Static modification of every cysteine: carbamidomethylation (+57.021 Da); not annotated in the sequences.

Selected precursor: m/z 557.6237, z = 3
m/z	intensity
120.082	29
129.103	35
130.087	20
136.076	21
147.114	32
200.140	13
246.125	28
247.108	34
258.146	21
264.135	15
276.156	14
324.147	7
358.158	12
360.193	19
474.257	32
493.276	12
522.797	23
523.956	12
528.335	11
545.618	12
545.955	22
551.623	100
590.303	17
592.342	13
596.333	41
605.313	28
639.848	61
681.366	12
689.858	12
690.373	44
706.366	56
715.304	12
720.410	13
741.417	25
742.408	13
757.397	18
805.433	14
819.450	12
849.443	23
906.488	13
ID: QYTSFFRPGLPTEK (confidence 99%)
Modifications: none
Monoisotopic mass: 1669.8464 Da
Backbone bonds with an ion: 8 of 13
Protein: Spermine oxidase (SMOX, Q9NWM0)
Residues: 340-353
Protein's organism: Homo sapiens
Order not shown by the fragments: Q1-Y2, F6-R7, P8-L10, P11-T12
Interpreted peaks: imm F 120.082, y1-H2O 129.103, y1-NH3 130.087, imm Y 136.076, y1 147.114, y2-H2O 258.146, a2 264.135, y2 276.156, y4 474.257, y9++ 522.797, parent-H2O+++ 551.623, b10-H2O++ 590.303, y10++ 596.333, y11++ 639.848, y12-H2O++ 681.366, y12++ 690.373, y7 741.417

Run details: Organism of origin: Homo sapiens. Cleaved with trypsin. The technique used to fragment the peptides was HCD.